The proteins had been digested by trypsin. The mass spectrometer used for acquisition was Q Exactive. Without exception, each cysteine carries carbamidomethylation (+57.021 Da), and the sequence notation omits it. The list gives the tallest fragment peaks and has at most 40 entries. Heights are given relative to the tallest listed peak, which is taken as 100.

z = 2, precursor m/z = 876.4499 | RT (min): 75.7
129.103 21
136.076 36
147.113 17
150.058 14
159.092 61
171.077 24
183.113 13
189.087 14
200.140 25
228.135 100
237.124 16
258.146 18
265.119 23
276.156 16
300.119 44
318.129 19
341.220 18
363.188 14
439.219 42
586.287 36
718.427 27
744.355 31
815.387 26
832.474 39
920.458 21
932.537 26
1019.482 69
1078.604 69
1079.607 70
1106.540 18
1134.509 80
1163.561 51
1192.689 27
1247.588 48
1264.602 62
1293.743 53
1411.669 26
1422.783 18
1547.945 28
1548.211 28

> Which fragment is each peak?
ion	m/z
y1-H2O	129.103
y1	147.113
imm(W)	159.092
a2	200.140
b2	228.135
y2-H2O	258.146
y2	276.156
b3	341.220
y3	363.188
y8	920.458
y9	1106.540
y10	1163.561
y11-NH3	1247.588
y11	1264.602
y12	1411.669

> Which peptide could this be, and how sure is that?
LNLFTGWTDVELSEK (fairly high, 95%); else LNLFTGWTDVDLTEK (very low, 5%)
Probably mixed in: TSEWLDGFASAFYEK, charge 2, m/z 875.90; its peaks: b2 189.087, b3 318.129, y3 439.219, y4 586.287, y6 744.355, y9 1019.482, y10 1134.509